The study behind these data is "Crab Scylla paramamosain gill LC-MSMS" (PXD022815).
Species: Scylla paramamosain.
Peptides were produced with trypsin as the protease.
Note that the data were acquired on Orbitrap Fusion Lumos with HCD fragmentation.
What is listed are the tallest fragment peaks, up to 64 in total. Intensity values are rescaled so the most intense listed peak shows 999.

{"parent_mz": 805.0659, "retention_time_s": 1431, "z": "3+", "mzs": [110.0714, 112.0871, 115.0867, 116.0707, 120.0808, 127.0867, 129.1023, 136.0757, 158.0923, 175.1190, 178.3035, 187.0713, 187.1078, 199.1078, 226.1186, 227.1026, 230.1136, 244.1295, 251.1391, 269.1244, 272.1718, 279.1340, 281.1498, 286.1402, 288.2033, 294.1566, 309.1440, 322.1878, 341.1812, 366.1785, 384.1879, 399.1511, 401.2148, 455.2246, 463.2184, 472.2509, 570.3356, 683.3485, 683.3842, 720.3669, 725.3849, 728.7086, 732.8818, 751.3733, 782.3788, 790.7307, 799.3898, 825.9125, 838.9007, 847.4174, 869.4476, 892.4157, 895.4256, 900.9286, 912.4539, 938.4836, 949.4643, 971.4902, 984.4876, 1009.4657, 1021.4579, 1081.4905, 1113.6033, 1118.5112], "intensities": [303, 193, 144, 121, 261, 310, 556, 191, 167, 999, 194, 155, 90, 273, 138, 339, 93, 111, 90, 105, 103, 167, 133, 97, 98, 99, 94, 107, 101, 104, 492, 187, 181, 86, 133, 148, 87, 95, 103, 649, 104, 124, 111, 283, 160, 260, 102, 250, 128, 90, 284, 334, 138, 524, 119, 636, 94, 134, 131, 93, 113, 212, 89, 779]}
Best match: ADVK(+43.01)RPSDNLRPEGDFTAPER
Estimated probability: 85%
Modified residues: carbamylation on K4; Chemical formula: C101H161N33O36; Monoisotopic mass: 2412.1782 Da; Error: -1.0 ppm; Intensity explained: 52%; Bond coverage: 11 of 20; Taxon: Scylla paramamosain; Order not shown by the fragments: A1-D2, K4-R5, P6-D8, N9-R11, G14-D15, F16-T17, P19-E20
Assigned peaks: y1 at 175.1190; y3 at 401.2148; y4 at 472.2509; y6 at 720.3669; y8 at 892.4157; y9 at 1021.4579; y10 at 1118.5112; y13 2+ at 751.3733; y16 2+ at 900.9286; b2 at 187.0713; b3 at 286.1402; b8 at 912.4539; b15 2+ at 847.4174; y1-NH3 at 158.0923; y3-NH3 at 384.1879; y4-NH3 at 455.2246; b8-NH3 at 895.4256; b9-NH3 at 1009.4657; b15-NH3 2+ at 838.9007; precursor-NH3 3+ at 799.3898; int PE-CO at 199.1078; int PE at 227.1026; int PEGD at 399.1511; int PSDNLR at 683.3485; Imm-R-NH3 at 112.0871; Imm-F at 120.0808